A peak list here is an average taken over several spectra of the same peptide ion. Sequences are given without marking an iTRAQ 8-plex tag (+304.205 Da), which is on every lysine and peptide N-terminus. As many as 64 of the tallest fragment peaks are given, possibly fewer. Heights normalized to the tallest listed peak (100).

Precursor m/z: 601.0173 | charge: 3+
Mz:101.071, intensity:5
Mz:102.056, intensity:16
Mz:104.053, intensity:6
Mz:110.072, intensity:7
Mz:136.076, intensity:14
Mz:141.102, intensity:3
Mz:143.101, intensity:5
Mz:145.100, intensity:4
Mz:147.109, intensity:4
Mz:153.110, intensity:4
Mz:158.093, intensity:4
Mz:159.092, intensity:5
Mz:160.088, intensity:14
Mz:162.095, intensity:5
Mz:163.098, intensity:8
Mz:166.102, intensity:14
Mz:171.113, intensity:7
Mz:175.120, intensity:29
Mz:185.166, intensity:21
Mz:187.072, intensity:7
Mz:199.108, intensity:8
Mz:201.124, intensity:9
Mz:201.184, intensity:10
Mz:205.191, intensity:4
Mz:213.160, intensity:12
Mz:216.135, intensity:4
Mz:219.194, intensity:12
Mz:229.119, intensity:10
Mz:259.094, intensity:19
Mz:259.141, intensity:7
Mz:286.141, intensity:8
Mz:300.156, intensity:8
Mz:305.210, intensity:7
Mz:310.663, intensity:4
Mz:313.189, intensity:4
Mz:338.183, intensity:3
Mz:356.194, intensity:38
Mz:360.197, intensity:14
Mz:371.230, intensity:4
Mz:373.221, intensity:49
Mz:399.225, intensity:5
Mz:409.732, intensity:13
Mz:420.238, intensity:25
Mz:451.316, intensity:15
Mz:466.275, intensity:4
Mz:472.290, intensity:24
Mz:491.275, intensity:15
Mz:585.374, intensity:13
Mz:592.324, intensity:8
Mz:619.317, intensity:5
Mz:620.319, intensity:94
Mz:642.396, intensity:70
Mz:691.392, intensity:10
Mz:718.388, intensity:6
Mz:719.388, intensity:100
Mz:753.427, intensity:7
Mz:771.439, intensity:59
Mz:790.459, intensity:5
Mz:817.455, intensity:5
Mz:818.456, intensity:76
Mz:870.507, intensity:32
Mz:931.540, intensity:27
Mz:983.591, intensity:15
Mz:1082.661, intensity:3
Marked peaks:
mz,ion
175.120,y1
373.221,y3
472.290,y4
585.374,y5
642.396,y6
771.439,y7
870.507,y8
983.591,y9
1082.661,y10
420.238,b1
491.275,b2
620.319,b3
719.388,b4
818.456,b5
931.540,b6
158.093,y1-NH3
259.141,y2-NH3
356.194,y3-NH3
313.189,y6-NH3^2
753.427,y7-H2O
592.324,a3
691.392,a4
790.459,a5
171.113,internal GL
185.166,internal VL-CO
187.072,internal EG
199.108,internal PT
201.124,internal EV-CO
213.160,internal VL
229.119,internal EV
286.141,internal VEG
300.156,internal AEV
399.225,internal AEVV
102.056,imm(E)
305.210,tag ion
ID: DAEVVLVEGLVPTR - confident, 99%
Modifications: only the fixed ones; Elemental formula: C73[13C]7H137N20[15N]O25; Explained intensity: 79%; Bonds covered: 12 of 13; Protein: Phosphate acetyltransferase (pta, P0A9M8); Protein positions: 101-114; Stretches of unproven order: P12-T13

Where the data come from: The sample under study is from Escherichia coli. Fragmentation method: HCD.